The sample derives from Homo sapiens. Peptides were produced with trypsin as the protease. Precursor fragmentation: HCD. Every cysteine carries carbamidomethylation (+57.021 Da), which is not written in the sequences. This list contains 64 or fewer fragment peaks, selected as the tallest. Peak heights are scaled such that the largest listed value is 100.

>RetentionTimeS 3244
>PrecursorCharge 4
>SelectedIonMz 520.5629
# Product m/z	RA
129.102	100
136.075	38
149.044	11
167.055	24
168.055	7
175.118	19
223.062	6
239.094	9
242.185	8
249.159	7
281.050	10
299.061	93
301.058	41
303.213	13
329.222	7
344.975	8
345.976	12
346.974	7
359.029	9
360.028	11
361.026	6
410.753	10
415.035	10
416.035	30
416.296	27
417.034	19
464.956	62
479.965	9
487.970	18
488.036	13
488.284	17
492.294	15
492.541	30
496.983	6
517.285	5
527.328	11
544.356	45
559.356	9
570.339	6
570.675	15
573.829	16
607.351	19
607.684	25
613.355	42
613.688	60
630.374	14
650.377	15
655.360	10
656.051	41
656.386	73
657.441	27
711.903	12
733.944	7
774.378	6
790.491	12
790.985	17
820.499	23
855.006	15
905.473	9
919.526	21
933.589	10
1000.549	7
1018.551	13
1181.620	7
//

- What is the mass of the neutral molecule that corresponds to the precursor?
  Applying (m/z − 1.00728) × 4 yields 2078.222 Da.

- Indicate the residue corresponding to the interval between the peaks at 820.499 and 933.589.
  The gap equals 113.090 and corresponds to leucine or isoleucine (L/I), which has a residue mass of 113.084.

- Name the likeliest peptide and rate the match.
  IKEELTRYLLYLQIKR
Chance of being right: 99%

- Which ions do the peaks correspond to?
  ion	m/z
y15³⁺ isotope	656.386
y4	544.356
b5	613.355
y15³⁺	656.051
Y immonium	136.075
y15⁴⁺ isotope	492.541
y5	657.441
y3	416.296
y6	820.499
y14²⁺	919.526
y1	175.118
b9²⁺	573.829
y13²⁺	855.006
y15⁴⁺	492.294
b10²⁺	630.374
y2	303.213
y12²⁺	790.491
b11²⁺	711.903
y12³⁺	527.328
y7	933.589
y6²⁺	410.753
b2	242.185
y5²⁺	329.222
y11²⁺	733.944
y13³⁺	570.339
b8²⁺	517.285